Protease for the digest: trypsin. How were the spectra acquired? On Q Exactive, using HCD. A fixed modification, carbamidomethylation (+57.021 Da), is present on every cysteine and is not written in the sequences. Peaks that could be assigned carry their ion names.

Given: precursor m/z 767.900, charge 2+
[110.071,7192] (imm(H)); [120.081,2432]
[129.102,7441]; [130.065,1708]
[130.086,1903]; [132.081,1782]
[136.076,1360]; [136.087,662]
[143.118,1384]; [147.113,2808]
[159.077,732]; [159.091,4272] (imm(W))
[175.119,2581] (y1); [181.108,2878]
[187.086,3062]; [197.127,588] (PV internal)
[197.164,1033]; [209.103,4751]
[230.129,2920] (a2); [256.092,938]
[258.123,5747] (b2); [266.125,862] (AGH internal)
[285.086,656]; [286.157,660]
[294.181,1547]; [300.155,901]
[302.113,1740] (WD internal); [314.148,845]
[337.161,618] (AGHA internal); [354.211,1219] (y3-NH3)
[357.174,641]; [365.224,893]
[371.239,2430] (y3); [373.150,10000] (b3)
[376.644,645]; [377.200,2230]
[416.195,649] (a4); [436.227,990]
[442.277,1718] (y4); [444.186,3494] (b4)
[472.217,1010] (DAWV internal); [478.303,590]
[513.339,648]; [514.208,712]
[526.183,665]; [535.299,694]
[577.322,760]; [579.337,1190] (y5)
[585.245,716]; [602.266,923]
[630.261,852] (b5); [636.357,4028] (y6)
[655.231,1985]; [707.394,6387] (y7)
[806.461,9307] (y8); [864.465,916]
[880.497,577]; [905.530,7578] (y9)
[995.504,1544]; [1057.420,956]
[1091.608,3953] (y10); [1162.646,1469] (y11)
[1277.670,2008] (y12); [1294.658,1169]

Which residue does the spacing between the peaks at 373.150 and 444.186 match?
The residue matching the gap of 71.036 is alanine (A), residue mass 71.037.

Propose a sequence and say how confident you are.
AWDAWVVAGHAPVR
Match confidence: 99%
Probably mixed in: HASDDEPFSALAFK, 2+, precursor 767.86. Ions: 147.113 is y1, 209.103 is b2, 294.181 is y2, 478.303 is y4, 655.231 is b6, 880.497 is y8, 1057.420 is b10